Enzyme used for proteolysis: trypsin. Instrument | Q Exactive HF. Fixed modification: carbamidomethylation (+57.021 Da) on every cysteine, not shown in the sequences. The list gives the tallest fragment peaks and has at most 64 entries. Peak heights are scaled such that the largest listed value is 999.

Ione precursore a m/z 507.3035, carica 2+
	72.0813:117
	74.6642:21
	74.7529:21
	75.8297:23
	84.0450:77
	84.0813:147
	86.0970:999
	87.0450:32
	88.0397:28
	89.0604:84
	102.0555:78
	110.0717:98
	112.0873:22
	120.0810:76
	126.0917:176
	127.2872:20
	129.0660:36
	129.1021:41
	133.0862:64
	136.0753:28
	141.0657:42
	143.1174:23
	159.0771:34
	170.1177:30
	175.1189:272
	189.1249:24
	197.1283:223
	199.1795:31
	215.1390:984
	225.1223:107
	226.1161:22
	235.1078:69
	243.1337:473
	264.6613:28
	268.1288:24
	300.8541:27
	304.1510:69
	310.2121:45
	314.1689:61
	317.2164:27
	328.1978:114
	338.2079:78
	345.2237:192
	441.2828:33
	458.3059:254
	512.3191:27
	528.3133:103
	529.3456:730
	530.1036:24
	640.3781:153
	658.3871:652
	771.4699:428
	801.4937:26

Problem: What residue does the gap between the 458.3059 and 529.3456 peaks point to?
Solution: With a residue mass of 71.0371, alanine (A) matches the gap of 71.0397.

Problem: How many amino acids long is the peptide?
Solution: It has 8 residues.

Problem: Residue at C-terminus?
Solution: R, that is, arginine.

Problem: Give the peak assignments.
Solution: 175.1189 is y1, 345.2237 is y2, 458.3059 is y3, 529.3456 is y4, 658.3871 is y5, 771.4699 is y6, 243.1337 is b2, 328.1978 is y2-17, 441.2828 is y3-17, 512.3191 is y4-17, 640.3781 is y5-18, 225.1223 is b2-18, 338.2079 is b3-18, 102.0555 is a1, 215.1390 is a2, 314.1689 is int LEA, 84.0450 is imm(E-18), 86.0970 is imm(L/I), 112.0873 is imm(R-17), 126.0917 is imm(K(ac)-17), 143.1174 is imm(K(ac))

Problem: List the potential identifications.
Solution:
- ELLEAIK[Acetyl]R (99%)